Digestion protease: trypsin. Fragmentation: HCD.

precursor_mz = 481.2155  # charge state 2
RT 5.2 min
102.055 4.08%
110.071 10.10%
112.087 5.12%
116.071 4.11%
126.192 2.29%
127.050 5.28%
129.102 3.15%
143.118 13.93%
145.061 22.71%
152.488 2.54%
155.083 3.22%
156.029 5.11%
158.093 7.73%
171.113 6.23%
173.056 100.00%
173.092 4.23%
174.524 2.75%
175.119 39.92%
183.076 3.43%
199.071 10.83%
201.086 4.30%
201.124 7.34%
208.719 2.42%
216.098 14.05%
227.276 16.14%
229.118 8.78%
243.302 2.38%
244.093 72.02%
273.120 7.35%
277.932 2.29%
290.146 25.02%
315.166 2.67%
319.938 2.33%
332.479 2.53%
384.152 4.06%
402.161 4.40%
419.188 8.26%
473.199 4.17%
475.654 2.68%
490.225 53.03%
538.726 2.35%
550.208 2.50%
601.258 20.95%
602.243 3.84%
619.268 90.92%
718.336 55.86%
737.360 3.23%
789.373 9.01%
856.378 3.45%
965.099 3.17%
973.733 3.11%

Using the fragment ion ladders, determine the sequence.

With a charge of 2+, the precursor at m/z 481.2155 amounts to 960.416 Da as a neutral molecule.

y fragments, read from the C-terminus, starting with one water and one proton (19.018):
y1 175.119: +156.101 = R
y2 290.146: +115.027 = D
y3 419.188: +129.042 = E
y4 490.225: +71.037 = A
y5 619.268: +129.043 = E
y6 718.336: +99.068 = V
y7 789.373: +71.037 = A
The whole peptide (MH+) lies 172.05 above the last y ion, matching a gap consistent with D + G

b ions read from the N-terminal end; the starting point is a proton (1.007):
b2 173.056: +172.049 = a gap consistent with D + G
b3 244.093: +71.037 = A

These steps get as far as (172.049 Da)AVEAEDR, leaving the gaps open.

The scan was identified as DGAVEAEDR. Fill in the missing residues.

172.049: DG, 172.048 by calculation
The whole peptide comes to 960.415 Da, against 960.416 measured.

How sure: 99%
Fragment matches: y(1) +R 175.119 | y(2) +D 290.146 | y(3) +E 419.188 | y(4) +A 490.225 | y(5) +E 619.268 | y(6) +V 718.336 | y(7) +A 789.373 | b(2) +DG 173.056 | b(3) +A 244.093 | y(1)-NH3 158.093 | y(2)-NH3 273.120 | y(3)-NH3 402.161 | y(4)-NH3 473.199 | y(5)-H2O 601.258 | y(5)-NH3 602.243 | a(2) 145.061 | a(3) 216.098 | internal AV-CO 143.118 | internal AV 171.113 | internal EA-CO 173.092 | internal EA-H2O 183.076 | internal EA 201.086 | internal VE-CO 201.124 | internal VE 229.118 | Imm-E 102.055 | Imm-R-NH3 112.087